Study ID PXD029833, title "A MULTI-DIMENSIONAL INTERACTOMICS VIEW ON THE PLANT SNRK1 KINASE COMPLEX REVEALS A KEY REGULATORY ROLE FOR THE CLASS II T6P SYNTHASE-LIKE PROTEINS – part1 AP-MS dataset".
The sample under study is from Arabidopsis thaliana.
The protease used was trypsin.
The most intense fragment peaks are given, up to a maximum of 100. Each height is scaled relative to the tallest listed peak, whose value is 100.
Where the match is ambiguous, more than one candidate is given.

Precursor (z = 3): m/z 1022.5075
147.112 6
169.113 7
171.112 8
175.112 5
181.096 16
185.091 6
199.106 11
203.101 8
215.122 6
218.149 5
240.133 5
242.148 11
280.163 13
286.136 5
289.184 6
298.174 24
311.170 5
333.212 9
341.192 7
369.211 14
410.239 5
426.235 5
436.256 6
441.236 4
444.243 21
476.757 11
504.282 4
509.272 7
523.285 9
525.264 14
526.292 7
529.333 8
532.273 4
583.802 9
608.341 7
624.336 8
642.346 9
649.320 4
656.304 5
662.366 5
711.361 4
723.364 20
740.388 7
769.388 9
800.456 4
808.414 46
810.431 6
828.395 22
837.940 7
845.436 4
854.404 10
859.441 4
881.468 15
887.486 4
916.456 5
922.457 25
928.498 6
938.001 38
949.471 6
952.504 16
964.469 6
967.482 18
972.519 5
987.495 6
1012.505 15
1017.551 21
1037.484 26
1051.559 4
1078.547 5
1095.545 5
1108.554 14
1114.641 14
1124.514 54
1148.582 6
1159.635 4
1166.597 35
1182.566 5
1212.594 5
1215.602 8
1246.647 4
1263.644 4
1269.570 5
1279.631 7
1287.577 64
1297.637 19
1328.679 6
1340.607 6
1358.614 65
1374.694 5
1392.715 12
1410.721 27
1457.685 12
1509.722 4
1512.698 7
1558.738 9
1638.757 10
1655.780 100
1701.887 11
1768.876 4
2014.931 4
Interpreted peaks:
- y1+ +K, 147.112
- y2+ +A, 218.149
- y3+ +A, 289.184
- y4+ +F, 436.256
- y5+ +S, 523.285
- y6+ +T, 624.336
- y7+ +S, 711.361
- y8+ +P, 808.414
- y9+ +N, 922.457
- y10+ +D, 1037.484
- y11+ +S, 1124.514
- y12+ +Y, 1287.577
- y13+ +A, 1358.614
- y14+ +V, 1457.685
- y15+ +T, 1558.738
- y16+ +P, 1655.780
- y16++, 828.395
- y17+ +L, 1768.876
- y19+ +DM, 2014.931
- y24++, 1212.594
- b2+ +TT, 203.101
- b4+ +LQ, 444.243
- b6+ +PT, 642.346
- b8+ +PA, 810.431
- b9+ +A, 881.468
- b10+ +A, 952.504
- b12+ +VD, 1166.597
- b13+ +M, 1297.637
- b14+ +L, 1410.721
- y12-H2O+, 1269.570
- y13-H2O+, 1340.607
- y16-NH3+, 1638.757
- b2-H2O+, 185.091
- b3-H2O+, 298.174
- b4-H2O+, 426.235
- b12-H2O+, 1148.582
- b13-H2O+, 1279.631
- b14-H2O+, 1392.715
- AV internal, 171.112
- PT-H2O internal, 181.096
- PT internal, 199.106
- PAA internal, 240.133
- LQ internal, 242.148
- AVD internal, 286.136
- PAAA internal, 311.170
- PTVA internal, 369.211
- PAAAV internal, 410.239
- PTPAAA internal, 509.272
- PAAAVD internal, 525.264
- PTVAY internal, 532.273
Putative peptide: TTLQPTPAAAVDMLPTVAYSDNPSTSFAAK
Confidence in the match: 0.99
PTMs: none; Chemical formula: C135H213N33O46S; Intensity explained: 67%; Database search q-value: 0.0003; Precursor neutral mass: 3064.501 Da